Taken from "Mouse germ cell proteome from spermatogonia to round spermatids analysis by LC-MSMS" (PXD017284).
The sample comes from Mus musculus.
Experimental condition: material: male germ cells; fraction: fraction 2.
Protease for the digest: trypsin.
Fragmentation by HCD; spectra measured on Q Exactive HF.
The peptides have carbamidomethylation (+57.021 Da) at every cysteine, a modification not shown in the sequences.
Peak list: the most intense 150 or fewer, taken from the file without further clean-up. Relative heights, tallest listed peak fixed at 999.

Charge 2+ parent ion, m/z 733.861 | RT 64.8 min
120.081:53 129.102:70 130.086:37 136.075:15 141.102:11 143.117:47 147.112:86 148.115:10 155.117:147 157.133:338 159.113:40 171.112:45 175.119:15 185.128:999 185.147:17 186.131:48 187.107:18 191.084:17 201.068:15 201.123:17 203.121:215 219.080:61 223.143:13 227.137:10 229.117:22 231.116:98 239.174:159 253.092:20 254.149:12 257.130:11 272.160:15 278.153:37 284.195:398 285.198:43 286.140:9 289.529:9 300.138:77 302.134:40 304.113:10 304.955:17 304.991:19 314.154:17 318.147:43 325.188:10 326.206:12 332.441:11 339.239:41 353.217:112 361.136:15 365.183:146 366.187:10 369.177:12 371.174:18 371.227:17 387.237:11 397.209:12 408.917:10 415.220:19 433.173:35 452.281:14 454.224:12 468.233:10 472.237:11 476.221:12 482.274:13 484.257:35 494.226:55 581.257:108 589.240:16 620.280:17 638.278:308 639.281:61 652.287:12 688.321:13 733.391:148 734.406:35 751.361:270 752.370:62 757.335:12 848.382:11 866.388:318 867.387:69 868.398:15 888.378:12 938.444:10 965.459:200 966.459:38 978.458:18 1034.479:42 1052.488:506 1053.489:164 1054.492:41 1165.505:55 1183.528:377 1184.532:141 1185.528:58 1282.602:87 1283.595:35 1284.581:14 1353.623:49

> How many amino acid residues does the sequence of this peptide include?
Residue count: 14.

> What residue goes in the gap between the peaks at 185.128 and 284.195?
The separation is 99.067, consistent with valine (V) at residue mass 99.068.

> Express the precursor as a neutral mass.
From (m/z − 1.00728) × 2 we get 1465.707 Da.

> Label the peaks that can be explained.
mz,ion
147.112,y1+
278.153,y2+
365.183,y3+
494.226,y4+
581.257,y5+
638.278,y6+
751.361,y7+
866.388,y8+
965.459,y9+
1052.488,y10+
1183.528,y11+
1282.602,y12+
1353.623,y13+
185.128,b2+
284.195,b3+
129.102,y1-H2O+
130.086,y1-NH3+
848.382,y8-H2O+
1034.479,y10-H2O+
484.257,b5-H2O+
157.133,a2+
143.117,internal AV-CO
159.113,internal SV-CO
171.112,internal AV
187.107,internal SV
191.084,internal MS-CO
201.068,internal MS-H2O
201.123,internal DL-CO
203.121,internal VM-CO
219.080,internal MS
229.117,internal DL
231.116,internal VM
286.140,internal DLG
300.138,internal VMS-H2O
302.134,internal SVD
304.113,internal SES
318.147,internal VMS
361.136,internal GSES
433.173,internal MSVD
148.115,y1+ 13C
186.131,b2+ 13C
285.198,b3+ 13C
366.187,y3+ 13C
639.281,y6+ 13C
752.370,y7+ 13C
867.387,y8+ 13C
868.398,y8+ 13C2
966.459,y9+ 13C
1053.489,y10+ 13C
1054.492,y10+ 13C2
1184.532,y11+ 13C
1185.528,y11+ 13C2
1283.595,y12+ 13C

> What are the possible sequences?
#1 LAVMSVDLGSESMK, probability 0.99

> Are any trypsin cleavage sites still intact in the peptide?
Missed sites: 0.

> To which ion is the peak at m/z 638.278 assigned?
Assignment for m/z 638.278: y6+, i.e. the last 6 residues (GSESMK), charge 1+.